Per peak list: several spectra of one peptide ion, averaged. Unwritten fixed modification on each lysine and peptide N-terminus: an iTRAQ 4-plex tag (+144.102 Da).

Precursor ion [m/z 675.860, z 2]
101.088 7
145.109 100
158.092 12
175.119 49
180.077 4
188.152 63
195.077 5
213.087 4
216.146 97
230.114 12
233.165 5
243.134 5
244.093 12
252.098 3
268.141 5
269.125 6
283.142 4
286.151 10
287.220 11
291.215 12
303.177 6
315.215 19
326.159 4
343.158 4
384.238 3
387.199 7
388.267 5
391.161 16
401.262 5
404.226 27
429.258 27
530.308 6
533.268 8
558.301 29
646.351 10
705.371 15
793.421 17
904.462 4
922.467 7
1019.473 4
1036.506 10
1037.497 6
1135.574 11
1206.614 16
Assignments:
ion	m/z
y1	175.119
y2	303.177
y3	404.226
y4	533.268
y5	646.351
y6	793.421
y7	922.467
y8	1036.506
y9	1135.574
b1	216.146
b2	315.215
b3	429.258
b4	558.301
b5	705.371
y1-NH3	158.092
y2-NH3	286.151
y3-NH3	387.199
y8-NH3	1019.473
a1	188.152
a2	287.220
a3	401.262
a4	530.308
int TQ	230.114
int LE	243.134
int NE	244.093
int VNE	343.158
int NEF	391.161
intact tag	145.109
y8 isotope	1037.497
Assignment: AVNEFLETQR [very strong, 99%]
Modified residues: only the fixed ones | Molecular formula: C56[13C]3H95N16[15N]O19 | Matched intensity: 87% | Cleavages seen: 9 of 9 | From protein: Trigger factor-like protein TIG, Chloroplastic (TIG, Q8S9L5) | Protein positions: 458-467 | Organism: Arabidopsis thaliana | Residues the ladder does not order: none

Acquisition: This sample is of Arabidopsis thaliana origin. Fragmentation was done with HCD.